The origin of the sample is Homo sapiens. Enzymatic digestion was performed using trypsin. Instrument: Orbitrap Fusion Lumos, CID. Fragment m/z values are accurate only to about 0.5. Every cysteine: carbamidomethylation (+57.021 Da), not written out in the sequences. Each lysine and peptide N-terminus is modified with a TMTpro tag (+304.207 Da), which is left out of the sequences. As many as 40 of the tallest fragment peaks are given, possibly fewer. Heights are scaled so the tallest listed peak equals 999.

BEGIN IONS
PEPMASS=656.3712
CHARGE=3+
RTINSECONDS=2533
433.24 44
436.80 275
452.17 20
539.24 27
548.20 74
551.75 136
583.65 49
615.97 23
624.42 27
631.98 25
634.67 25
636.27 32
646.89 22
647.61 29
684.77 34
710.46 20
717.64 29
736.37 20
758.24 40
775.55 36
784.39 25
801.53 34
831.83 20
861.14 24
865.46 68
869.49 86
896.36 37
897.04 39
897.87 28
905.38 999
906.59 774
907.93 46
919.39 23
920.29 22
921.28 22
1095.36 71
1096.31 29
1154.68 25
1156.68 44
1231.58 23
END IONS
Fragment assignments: 801.53: y4; 436.80: y5++; 551.75: y7++; 1231.58: y8; 684.77: y9++; 452.17: b1; 736.37: b3; 865.46: b4; 1095.36: b6; 583.65: b7++; 710.46: b9++; 784.39: y4-NH3; 1096.31: b6 isotope
Proposed sequence: FFHETEAPRPK
Conf.: almost certain
Error: -0.2 ppm | Matched intensity: 23% | Cleavages seen: 7 of 10 | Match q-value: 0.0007 | Source protein: NADH dehydrogenase [ubiquinone] 1 alpha subcomplex subunit 6 (NDUFA6, P56556) | Residues: 106-116 | Organism: Homo sapiens | Order not shown by the fragments: T5-E6, P8-R9, P10-K11